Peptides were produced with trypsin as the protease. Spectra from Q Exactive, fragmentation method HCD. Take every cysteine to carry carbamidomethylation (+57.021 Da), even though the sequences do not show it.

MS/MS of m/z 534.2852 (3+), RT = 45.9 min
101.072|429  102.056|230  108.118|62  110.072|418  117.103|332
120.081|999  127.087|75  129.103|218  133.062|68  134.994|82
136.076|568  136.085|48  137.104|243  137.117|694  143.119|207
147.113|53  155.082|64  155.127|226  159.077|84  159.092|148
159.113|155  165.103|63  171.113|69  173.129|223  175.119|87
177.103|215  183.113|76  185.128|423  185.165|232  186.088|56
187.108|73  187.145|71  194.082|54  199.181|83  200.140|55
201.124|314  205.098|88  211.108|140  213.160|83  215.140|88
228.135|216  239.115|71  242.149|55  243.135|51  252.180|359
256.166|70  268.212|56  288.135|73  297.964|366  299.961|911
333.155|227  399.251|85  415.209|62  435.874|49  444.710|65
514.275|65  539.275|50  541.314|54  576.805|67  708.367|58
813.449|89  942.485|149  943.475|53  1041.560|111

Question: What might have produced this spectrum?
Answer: VQGFQVEYK(+8.01)DFPK(+8.01) 99%

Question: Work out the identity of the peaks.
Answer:
120.081,immonium F
137.117,y1-H2O
136.076,immonium Y
101.072,immonium Q
252.180,y2
102.056,immonium E
333.155,QGF internal
155.127,y1
228.135,b2
942.485,y7
211.108,b2-NH3
1041.560,y8
813.449,y6
399.251,y3
576.805,y9-NH3 2+
514.275,y4
415.209,YK(+8.01)D internal
200.140,a2

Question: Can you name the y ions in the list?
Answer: y1, y2, y3, y4, y6, y7 and y8.

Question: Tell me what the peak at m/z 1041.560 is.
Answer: The annotation at m/z 1041.560 is y8, which stands for the last 8 residues (VEYKDFPK), charge 1+.

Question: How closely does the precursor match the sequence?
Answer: Taking 534.2829 as the calculated m/z, the error equals +4.4 ppm.